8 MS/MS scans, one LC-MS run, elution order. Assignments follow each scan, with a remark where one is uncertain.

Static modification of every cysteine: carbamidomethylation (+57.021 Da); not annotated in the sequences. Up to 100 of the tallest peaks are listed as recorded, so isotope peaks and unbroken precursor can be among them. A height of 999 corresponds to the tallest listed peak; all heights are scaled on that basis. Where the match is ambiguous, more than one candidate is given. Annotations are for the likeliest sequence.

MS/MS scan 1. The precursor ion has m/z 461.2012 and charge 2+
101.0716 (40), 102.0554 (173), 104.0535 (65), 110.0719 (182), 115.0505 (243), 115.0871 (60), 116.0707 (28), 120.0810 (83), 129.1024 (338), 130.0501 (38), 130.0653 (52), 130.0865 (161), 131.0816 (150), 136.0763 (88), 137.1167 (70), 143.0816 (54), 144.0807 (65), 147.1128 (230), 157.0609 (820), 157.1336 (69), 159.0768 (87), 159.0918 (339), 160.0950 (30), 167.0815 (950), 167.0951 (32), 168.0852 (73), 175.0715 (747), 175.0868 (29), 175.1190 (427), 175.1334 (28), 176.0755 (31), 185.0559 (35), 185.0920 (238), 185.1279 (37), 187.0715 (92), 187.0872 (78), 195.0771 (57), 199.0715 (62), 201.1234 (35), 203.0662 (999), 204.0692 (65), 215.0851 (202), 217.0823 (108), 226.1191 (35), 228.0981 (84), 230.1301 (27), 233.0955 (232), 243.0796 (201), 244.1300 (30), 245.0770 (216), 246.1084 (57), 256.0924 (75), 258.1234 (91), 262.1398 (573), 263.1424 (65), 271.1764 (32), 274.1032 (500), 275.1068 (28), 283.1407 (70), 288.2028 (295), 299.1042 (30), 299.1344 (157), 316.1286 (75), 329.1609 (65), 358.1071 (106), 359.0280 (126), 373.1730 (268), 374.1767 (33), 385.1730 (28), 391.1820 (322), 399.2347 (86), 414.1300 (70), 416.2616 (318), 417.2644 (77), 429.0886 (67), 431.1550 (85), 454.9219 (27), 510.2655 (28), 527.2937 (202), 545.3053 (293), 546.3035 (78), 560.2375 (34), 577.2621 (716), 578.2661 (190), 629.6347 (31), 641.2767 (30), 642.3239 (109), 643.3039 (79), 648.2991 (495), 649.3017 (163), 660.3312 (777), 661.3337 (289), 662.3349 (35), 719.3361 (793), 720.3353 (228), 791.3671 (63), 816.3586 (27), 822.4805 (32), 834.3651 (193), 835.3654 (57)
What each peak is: b2+ (203.07), y6+ (719.34), a2+ (175.07), y4+ (577.26), y2+ (262.14), b3+ (274.10), y5+ (648.30), immonium W (159.09), y1-H2O+ (129.10), y3+ (391.18), y3-H2O+ (373.17), y1+ (147.11), y6+ isotope (720.34), internal-ED (245.08), y7+ (834.37), y4+ isotope (578.27), immonium E (102.06), y5+ isotope (649.30), y1-NH3+ (130.09), internal-ED-CO (217.08), internal-DA (187.07), internal-AW (258.12), internal-DA-CO (159.08), internal-WED (431.16), b3-H2O+ (256.09), internal-WE (316.13), y2+ isotope (263.14), internal-AAW (329.16), b2+ isotope (204.07), internal-AA-CO (115.09), a3+ (246.11), y7+ isotope (835.37), internal-AA (143.08), b2-H2O+ (185.06), y4-NH3+ (560.24), y3-H2O+ isotope (374.18), y2-H2O+ (244.13), immonium W isotope (160.10), b3+ isotope (275.11), internal-AW-CO (230.13), y7-H2O+ (816.36)
Shortlist:
* SDAAWEDK | 99%
Monoisotopic mass: 920.3876 Da
Protein match: GEL complex subunit OPTI (RAB5IF, Q9BUV8)
Protein positions: 31-38
Taxon: Homo sapiens

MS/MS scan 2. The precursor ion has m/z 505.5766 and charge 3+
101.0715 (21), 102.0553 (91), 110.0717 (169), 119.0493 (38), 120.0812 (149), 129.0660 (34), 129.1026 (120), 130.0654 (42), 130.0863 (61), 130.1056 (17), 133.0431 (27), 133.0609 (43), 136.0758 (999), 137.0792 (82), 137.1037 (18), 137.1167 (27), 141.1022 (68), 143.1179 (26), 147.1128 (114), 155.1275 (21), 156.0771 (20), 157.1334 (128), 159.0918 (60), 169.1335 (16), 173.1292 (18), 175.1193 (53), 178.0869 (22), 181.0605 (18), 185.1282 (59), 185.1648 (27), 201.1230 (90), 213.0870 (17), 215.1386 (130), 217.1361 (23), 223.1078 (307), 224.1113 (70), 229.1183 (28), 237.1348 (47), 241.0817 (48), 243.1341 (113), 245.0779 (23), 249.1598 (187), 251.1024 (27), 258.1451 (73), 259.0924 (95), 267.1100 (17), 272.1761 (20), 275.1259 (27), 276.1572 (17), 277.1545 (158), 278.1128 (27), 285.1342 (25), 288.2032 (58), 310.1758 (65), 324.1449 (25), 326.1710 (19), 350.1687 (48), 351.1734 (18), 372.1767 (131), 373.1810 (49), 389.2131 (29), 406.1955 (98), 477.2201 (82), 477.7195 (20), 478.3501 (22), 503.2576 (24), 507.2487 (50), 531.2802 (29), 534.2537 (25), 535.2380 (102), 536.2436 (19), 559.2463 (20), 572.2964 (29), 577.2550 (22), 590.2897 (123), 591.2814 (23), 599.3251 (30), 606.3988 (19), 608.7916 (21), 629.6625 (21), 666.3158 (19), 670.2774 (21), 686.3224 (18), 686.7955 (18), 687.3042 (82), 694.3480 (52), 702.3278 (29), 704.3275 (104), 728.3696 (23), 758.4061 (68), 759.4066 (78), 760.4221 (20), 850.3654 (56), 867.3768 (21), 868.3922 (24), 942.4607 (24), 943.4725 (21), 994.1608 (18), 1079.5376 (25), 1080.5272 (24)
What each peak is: immonium Y (136.08), a2+ (249.16), b2+ (277.15), internal-LQ(+0.98)E (372.18), y5+ (590.29), y1-H2O+ (129.10), y1+ (147.11), y6+ (704.33), b4+ (535.24), b3+ (406.20), immonium E (102.06), y6-NH3+ (687.30), immonium Y isotope (137.08), y2-NH3+ (258.15), y1-NH3+ (130.09), y7-NH3+ (850.37), internal-LQ(+0.98)E isotope (373.18), y3+ (389.21), y4+ (503.26), immonium Q (101.07), b4+ isotope (536.24), y6-H2O+ (686.32), y1-H2O+ isotope (130.11)
Shortlist:
* YLQ(+0.98)EIYNSNNQK | 99%
Monoisotopic mass: 1513.7049 Da
Protein match: Fibrinogen gamma chain (FGG, P02679)
Protein positions: 135-146
Taxon: Homo sapiens

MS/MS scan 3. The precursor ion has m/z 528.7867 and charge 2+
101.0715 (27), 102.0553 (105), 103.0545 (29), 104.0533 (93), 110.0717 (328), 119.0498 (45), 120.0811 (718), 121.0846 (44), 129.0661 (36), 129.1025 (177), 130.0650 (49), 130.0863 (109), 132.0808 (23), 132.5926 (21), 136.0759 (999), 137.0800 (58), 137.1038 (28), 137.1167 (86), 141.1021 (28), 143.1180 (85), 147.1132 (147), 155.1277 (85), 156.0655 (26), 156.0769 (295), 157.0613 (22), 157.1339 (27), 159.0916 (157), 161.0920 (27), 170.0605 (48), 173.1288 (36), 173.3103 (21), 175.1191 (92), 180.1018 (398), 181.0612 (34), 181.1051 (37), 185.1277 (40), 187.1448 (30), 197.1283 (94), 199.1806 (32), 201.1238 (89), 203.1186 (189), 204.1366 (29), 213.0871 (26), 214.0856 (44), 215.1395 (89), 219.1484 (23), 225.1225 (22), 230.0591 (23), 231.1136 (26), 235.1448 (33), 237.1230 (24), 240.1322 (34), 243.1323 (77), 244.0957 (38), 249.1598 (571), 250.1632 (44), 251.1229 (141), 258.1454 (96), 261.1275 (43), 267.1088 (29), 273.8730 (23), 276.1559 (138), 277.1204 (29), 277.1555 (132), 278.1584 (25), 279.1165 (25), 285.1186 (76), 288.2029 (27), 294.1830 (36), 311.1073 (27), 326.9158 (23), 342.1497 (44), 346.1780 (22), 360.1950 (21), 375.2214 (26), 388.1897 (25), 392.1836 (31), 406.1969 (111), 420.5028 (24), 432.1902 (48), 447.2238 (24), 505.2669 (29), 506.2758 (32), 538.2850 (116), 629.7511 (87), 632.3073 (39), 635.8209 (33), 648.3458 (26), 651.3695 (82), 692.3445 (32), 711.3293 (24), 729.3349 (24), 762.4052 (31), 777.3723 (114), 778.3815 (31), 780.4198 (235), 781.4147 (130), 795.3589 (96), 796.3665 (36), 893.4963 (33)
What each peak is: immonium Y (136.08), a2+ (249.16), y6+ (780.42), y1-H2O+ (129.10), y1+ (147.11), y2+ (276.16), b2+ (277.16), y4+ (538.29), b3+ (406.20), y1-NH3+ (130.09), immonium E (102.06), y2-H2O+ (258.15), y5+ (651.37), immonium Y isotope (137.08), a2+ isotope (250.16), y7+ (893.50), internal-YVQ(+0.98) (392.18), y6-H2O+ (762.41), internal-EIYV (505.27), y3+ (375.22), b2+ isotope (278.16), b3-H2O+ (388.19)
Shortlist:
* YIEIYVQ(+0.98)K | 99%
Monoisotopic mass: 1055.5539 Da

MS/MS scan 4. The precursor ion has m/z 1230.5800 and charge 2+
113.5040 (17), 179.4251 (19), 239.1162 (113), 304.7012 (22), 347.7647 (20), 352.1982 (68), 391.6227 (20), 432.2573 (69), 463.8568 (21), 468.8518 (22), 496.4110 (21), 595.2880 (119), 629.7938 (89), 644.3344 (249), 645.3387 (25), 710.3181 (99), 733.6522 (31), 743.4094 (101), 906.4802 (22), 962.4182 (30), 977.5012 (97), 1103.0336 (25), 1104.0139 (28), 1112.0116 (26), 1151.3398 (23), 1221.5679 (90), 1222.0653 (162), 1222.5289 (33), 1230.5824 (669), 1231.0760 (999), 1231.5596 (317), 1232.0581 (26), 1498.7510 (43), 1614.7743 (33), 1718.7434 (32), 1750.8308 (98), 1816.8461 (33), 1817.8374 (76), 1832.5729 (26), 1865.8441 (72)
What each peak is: parent++ isotope (1231.08), parent++ (1230.58), y6+ (644.33), parent-NH3++ (1222.07), b5+ (595.29), b2+ (239.12), y7+ (743.41), b6+ (710.32), y16+ (1750.83), y9+ (977.50), parent-H2O++ (1221.57), y17+ (1865.84), y4+ (432.26), b3+ (352.20), y14+ (1498.75), b16+ (1816.85), y6+ isotope (645.34), y8+ (906.48)
Shortlist:
* THIQDN(+0.98)HDGTYTVAYVPDVTGR | 85%
Monoisotopic mass: 2459.1353 Da
Protein match: Filamin-A (FLNA, P21333)
Protein positions: 1594-1615
Taxon: Homo sapiens

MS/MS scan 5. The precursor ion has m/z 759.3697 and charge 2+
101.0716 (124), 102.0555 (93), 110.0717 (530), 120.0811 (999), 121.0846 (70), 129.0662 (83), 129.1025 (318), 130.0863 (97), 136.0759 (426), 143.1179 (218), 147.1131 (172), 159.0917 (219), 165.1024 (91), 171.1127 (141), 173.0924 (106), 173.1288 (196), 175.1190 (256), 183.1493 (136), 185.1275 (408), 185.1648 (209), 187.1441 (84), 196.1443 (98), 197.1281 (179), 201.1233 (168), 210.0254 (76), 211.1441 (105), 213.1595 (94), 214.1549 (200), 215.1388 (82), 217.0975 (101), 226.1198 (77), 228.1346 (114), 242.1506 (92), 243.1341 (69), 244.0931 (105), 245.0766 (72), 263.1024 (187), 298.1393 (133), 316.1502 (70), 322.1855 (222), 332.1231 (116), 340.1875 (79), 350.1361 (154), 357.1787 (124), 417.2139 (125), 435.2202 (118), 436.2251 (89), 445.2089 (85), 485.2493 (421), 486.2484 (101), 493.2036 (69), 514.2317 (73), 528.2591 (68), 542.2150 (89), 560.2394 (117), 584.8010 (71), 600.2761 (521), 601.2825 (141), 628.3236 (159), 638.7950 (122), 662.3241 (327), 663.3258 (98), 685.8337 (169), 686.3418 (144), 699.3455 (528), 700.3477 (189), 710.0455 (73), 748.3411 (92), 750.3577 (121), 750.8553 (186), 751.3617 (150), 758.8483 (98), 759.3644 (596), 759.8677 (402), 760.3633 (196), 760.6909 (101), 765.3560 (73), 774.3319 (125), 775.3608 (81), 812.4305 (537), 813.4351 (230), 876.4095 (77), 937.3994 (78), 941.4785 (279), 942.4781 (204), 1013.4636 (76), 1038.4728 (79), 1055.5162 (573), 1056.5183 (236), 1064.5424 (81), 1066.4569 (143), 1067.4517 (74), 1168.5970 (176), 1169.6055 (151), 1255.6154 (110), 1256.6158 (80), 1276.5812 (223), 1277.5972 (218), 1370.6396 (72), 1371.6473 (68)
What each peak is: immonium F (120.08), parent++ (759.36), y8+ (1055.52), y6+ (812.43), y5+ (699.35), y4+ (600.28), immonium Y (136.08), y3+ (485.25), parent++ isotope (759.87), y7+ (941.48), y1+ (175.12), y8+ isotope (1056.52), y6+ isotope (813.44), internal-LV-CO (185.16), y7+ isotope (942.48), parent++ 2nd isotope (760.36), internal-SL-CO (173.13), y5+ isotope (700.35), b2+ (263.10), parent-NH3++ (750.86), y9+ (1168.60), y11++ (685.83), internal-SL (201.12), y10++ (628.32), b3+ (350.14), y9+ isotope (1169.61), parent-NH3++ isotope (751.36), y11++ isotope (686.34), y4+ isotope (601.28), internal-N(+0.98)SL-H2O (298.14), internal-LNE (357.18), parent-H2O++ (750.36), b5-NH3+ (560.24), b3-H2O+ (332.12), internal-LN (228.13), y10+ (1255.62), internal-NE (244.09), y3+ isotope (486.25), internal-LV (213.16), immonium E (102.06), b4-H2O+ (445.21), internal-EL-CO (215.14), y10+ isotope (1256.62), y9++ (584.80), internal-N(+0.98)SL (316.15), immonium F isotope (121.08), internal-EL (243.13), y8++ (528.26)
Shortlist:
* FN(+0.98)SLNELVDFYR | 99%
Monoisotopic mass: 1516.7198 Da
Protein match: GRB2-related adapter protein (GRAP, Q13588)
Protein positions: 125-136
Taxon: Homo sapiens

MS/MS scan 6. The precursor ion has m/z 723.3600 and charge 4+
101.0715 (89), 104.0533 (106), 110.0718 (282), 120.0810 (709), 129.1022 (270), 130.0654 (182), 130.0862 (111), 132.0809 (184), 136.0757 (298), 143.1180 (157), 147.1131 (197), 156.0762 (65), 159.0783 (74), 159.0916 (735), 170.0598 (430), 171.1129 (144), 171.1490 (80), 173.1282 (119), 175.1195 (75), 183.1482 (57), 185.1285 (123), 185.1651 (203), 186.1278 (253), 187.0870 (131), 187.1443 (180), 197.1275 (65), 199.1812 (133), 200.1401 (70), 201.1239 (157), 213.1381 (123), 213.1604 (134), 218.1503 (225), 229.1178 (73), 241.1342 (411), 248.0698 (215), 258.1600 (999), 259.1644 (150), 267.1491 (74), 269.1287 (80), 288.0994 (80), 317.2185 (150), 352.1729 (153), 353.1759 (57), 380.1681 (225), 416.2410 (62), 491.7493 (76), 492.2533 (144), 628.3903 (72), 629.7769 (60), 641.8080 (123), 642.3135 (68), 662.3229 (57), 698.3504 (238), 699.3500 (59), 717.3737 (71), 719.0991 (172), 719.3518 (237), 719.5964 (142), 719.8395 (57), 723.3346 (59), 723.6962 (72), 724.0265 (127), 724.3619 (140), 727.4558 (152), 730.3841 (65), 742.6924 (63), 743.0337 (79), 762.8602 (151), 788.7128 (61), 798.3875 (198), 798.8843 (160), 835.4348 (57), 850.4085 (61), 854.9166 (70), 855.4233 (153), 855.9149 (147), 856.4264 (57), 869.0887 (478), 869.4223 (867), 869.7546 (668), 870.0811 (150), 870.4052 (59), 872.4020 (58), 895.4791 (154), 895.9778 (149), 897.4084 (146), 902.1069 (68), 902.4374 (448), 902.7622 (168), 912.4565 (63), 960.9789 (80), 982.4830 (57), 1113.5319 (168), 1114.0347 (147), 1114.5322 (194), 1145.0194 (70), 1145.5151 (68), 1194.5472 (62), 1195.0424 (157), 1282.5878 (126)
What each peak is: a2+ (258.16), y24+++ isotope (869.42), immonium W (159.09), immonium F (120.08), y24+++ 2nd isotope (869.75), y24+++ (869.09), immonium H (110.07), y1-H2O+ (129.10), y13++ (698.35), parent-NH3++++ isotope (719.35), y2+ (218.15), internal-GGQH (380.17), y15++ (798.39), y1+ (147.11), y20++ 2nd isotope (1114.53), parent-NH3++++ (719.10), y20++ (1113.53), y15++ isotope (798.88), y2-NH3+ (201.12), y14++ (762.86), a2+ isotope (259.16), y3+ (317.22), y20++ isotope (1114.03), parent-NH3++++ 2nd isotope (719.60), y12+ (1282.59), y12++ (641.81), y1-NH3+ (130.09), immonium Q (101.07), y20+++ isotope (743.03), y9++ (491.75), y7+ (717.37), y16++ (854.92), y2-H2O+ (200.14), y25+++ (902.11), y12++ isotope (642.31), y20+++ (742.69), y9+ (982.48)
Shortlist:
* WVGGQHPCFIIAEIGQN(+0.98)HQGDLDVAK | 60%
* WVGGQHPCFIIAEIGQ(+0.98)NHQGDLDVAK | 35%
These differ only in where the modification sits.
Protein match: N-acetylneuraminate-9-phosphate synthase (NANS, Q9NR45)
Protein positions: 12-37
Taxon: Homo sapiens

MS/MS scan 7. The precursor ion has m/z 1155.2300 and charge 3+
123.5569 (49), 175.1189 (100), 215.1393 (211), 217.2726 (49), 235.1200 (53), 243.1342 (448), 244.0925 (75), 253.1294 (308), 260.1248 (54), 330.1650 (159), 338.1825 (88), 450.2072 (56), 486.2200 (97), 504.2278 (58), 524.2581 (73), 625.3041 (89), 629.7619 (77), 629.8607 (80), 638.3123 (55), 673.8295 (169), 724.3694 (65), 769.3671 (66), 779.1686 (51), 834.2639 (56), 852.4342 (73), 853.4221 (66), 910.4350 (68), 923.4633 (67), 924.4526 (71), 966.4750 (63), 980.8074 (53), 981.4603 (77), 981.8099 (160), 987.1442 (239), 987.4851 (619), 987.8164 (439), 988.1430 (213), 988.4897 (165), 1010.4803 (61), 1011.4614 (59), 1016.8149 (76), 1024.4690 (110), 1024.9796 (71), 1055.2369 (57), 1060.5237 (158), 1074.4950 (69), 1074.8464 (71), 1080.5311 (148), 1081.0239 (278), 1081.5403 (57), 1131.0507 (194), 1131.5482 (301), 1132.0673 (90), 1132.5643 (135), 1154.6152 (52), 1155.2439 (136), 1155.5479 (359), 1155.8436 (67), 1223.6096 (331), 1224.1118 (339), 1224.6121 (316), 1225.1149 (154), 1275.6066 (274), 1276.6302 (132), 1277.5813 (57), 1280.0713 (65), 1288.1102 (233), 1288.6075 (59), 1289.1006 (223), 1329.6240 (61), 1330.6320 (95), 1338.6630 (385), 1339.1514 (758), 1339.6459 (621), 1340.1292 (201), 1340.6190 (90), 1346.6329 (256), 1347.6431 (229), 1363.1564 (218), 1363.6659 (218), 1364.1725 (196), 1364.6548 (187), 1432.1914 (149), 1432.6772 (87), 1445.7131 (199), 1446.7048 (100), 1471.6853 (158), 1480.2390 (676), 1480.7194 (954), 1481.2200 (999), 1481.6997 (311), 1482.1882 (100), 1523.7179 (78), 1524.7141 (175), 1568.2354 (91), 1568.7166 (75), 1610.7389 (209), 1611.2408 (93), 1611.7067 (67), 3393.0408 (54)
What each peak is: y27++ (1480.24), b2+ (243.13), y24++ (1338.66), y22++ isotope (1224.11), y22++ (1223.61), y22++ 2nd isotope (1224.61), y9+ (1131.55), y19++ isotope (1081.02), y11+ (1275.61), y12+ (1346.63), y23++ (1288.11), y12+ isotope (1347.64), a2+ (215.14), y30++ (1610.74), y13+ (1445.71), y20++ (1131.05), y12++ (673.83), b3+ (330.17), y8+ (1060.52), y27-NH3++ (1471.69), y22++ 3rd isotope (1225.11), y19++ (1080.53), y1+ (175.12), y13+ isotope (1446.70), b5-H2O+ (486.22), y12-NH3+ isotope (1330.63), y30++ isotope (1611.24), y4+ (625.30), y2+ (338.18), y28++ (1523.72), y6+ (852.43), y3+ (524.26), b11+ (1074.50), y7+ (923.46), b8-H2O+ (769.37), y5+ (724.37), y17++ (966.48), y12-NH3+ (1329.62), y23++ isotope (1288.61), b5+ (504.23), y11++ (638.31)
Shortlist:
* IESSSPSVTEGQTLDLNCVVAGSAHAQVTWYR via the M+1 peak | 90%
Monoisotopic mass: 3461.6521 Da
Protein match: Basement membrane-specific heparan sulfate proteoglycan core protein (HSPG2, P98160)
Protein positions: 2055-2086
Taxon: Homo sapiens

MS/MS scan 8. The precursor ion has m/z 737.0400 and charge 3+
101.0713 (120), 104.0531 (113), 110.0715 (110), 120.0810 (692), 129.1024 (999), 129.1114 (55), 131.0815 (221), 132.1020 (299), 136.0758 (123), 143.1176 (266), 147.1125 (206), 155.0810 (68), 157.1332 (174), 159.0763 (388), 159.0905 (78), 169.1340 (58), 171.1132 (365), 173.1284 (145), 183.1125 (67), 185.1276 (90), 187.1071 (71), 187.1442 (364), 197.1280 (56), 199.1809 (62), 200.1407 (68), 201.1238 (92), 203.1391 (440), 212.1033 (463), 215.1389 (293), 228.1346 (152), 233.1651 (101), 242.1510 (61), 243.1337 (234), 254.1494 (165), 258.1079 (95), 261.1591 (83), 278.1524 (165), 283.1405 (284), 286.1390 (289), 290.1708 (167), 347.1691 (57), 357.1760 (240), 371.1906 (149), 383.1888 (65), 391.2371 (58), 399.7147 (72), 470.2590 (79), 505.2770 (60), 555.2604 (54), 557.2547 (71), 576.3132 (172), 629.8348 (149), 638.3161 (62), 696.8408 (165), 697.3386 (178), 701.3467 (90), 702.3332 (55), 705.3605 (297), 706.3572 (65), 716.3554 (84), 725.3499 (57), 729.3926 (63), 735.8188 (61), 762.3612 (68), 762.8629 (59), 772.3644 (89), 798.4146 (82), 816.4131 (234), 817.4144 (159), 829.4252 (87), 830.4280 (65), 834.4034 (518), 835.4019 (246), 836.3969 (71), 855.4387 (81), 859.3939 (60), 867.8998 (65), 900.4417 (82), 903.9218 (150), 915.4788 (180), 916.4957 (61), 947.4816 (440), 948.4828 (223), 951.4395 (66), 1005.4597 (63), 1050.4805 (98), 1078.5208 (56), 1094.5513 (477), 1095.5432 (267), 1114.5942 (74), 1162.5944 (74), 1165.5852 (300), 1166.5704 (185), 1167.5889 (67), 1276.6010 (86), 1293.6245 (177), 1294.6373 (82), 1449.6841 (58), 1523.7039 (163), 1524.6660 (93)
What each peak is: y1-H2O+ (129.10), immonium F (120.08), y7+ (834.40), y9+ (1094.55), y8+ (947.48), a2+ (187.14), y10+ (1165.59), y6+ (705.36), b2+ (215.14), y7+ isotope (835.40), b8+ (816.41), y8+ isotope (948.48), y1+ (147.11), b9+ (915.48), y11+ (1293.62), y5+ (576.31), y2+ (278.15), b8+ isotope (817.41), immonium Q (101.07), immonium M (104.05), y11-NH3+ (1276.60), b17-H2O++ (900.44), b8-H2O+ (798.41), y11+ isotope (1294.64), b11+ (1114.59), b8-H2O++ (399.71), y6+ isotope (706.36), b7+ (729.39), y11-H2O++ (638.32), y4+ (505.28), y3+ (391.24), internal-QAF (347.17), b2-H2O+ (197.13)
Shortlist:
* TLKPGTMSVQAFLEEANLMK via the M+1 peak | 90%
Monoisotopic mass: 2207.1330 Da
Protein match: Tyrosine-protein kinase Lyn (LYN, P07948)
Protein positions: 276-295
Taxon: Homo sapiens

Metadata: The analysed material came from Homo sapiens. Sample details: material: formalin-fixed paraffin-embedded tumor tissue; clinical group: diffuse large B-cell lymphoma; mixed: patient tumor and super-SILAC cell line standard; extract: tryptic peptides, strong anion exchange fractionation. Protein cleavage by trypsin. Fragmentation mode: HCD.